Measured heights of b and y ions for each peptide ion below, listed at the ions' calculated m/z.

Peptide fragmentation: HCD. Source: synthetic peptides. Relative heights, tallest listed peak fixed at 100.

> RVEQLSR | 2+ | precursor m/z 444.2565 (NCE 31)
175.12[100] = y1;
385.22[27] = b3;
503.29[25] = y4;
513.28[34] = b4;
626.36[36] = b5;
632.34[23] = y5;
713.39[43] = b6;
731.40[50] = y6

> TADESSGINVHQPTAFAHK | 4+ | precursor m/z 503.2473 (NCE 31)
147.11[18] = y1;
173.09[61] = b2;
251.64[7] = y4^2+;
284.17[25] = y2;
287.16[2] = y5^2+;
288.12[25] = b3;
355.21[17] = y3;
386.21[8] = y7^2+;
417.16[9] = b4;
417.22[6] = y11^3+;
450.24[3] = y8^2+;
454.91[3] = y12^3+;
502.28[22] = y4;
502.93[18] = y14^3+;
518.77[39] = y9^2+;
568.30[29] = y10^2+;
573.31[32] = y5;
620.28[6] = b12^2+;
625.33[100] = y11^2+;
648.25[14] = b7;
674.36[9] = y6;
681.87[14] = y12^2+;
710.38[49] = y13^2+;
753.89[36] = y14^2+;
771.41[64] = y7;
797.41[58] = y15^2+;
861.93[5] = y16^2+;
899.47[14] = y8;
1036.53[10] = y9

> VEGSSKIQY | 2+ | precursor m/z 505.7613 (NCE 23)
182.08[20] = y1;
229.12[56] = b2;
286.14[4] = b3;
310.14[4] = y2;
373.17[3] = b4;
415.22[9] = b8^2+;
456.23[4] = y8^2+;
638.35[8] = y5;
701.38[5] = b7;
725.38[5] = y6;
782.40[100] = y7;
829.44[18] = b8;
911.45[21] = y8

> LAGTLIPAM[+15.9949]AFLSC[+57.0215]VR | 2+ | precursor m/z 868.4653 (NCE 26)
175.12[1] = y1;
185.13[1] = b2;
242.15[1] = b3;
274.19[1] = y2;
343.20[10] = b4;
434.22[1] = y3;
456.28[28] = b5;
521.25[3] = y4;
569.37[16] = b6;
584.29[11] = y10^2+;
634.33[2] = y5;
640.83[5] = y11^2+;
666.42[1] = b7;
776.40[1] = y14^2+;
781.40[2] = y6;
852.44[3] = y7;
999.48[2] = y8;
1070.51[2] = y9;
1167.56[100] = y10;
1280.65[9] = y11;
1393.73[3] = y12